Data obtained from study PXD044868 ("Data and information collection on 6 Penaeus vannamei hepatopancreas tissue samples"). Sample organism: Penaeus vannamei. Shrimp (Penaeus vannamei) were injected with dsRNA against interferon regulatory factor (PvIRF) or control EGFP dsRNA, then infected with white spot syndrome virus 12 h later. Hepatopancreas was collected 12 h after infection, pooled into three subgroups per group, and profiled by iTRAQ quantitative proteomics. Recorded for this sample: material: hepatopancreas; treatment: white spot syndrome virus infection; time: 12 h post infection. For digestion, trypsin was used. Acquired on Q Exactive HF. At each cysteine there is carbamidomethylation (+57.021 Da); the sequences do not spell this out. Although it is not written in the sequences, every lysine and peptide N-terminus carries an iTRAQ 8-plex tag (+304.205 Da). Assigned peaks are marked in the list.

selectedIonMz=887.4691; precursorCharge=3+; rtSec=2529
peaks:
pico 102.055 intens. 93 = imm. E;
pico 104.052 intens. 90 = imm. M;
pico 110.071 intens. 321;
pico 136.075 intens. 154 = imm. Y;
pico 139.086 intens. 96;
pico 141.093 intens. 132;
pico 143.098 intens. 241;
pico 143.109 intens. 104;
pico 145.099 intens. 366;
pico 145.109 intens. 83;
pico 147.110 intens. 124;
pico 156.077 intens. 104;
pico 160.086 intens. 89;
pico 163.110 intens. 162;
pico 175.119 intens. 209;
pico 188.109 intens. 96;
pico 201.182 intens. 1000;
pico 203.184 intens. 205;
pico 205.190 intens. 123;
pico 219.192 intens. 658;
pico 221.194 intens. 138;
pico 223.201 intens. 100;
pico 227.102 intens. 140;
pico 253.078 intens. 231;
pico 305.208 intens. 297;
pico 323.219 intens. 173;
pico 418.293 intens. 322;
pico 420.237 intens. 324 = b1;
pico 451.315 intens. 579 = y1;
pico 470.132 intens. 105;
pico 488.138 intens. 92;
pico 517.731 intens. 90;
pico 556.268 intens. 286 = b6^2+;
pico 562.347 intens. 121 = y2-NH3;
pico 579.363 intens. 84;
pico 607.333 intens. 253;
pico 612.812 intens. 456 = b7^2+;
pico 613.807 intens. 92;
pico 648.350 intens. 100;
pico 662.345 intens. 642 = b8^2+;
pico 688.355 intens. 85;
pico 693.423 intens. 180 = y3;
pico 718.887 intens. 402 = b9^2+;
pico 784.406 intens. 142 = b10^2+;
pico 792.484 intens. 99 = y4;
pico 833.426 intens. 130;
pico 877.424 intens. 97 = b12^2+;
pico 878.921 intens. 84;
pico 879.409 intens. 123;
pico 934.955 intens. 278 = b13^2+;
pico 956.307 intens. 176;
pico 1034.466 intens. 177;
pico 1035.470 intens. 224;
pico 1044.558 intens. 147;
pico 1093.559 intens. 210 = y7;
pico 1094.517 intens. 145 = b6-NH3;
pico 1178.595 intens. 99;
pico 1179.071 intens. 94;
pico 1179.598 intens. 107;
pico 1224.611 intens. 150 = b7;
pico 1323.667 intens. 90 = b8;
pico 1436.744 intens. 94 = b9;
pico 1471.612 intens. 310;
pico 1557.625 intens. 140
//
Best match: DENRYELVLMGEDVNQK
Assignment confidence: 99%
Also possible: none
Calculated monoisotopic mass: 2659.3737 Da | Precursor mass error: +4.4 ppm | Share of listed intensity explained: 36% | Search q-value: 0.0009 | Protein: Leucine-rich repeat-containing protein 47-like (C7M84_018891, A0A423SG83) | Protein's organism: Penaeus vannamei | Measured neutral mass: 2659.385 Da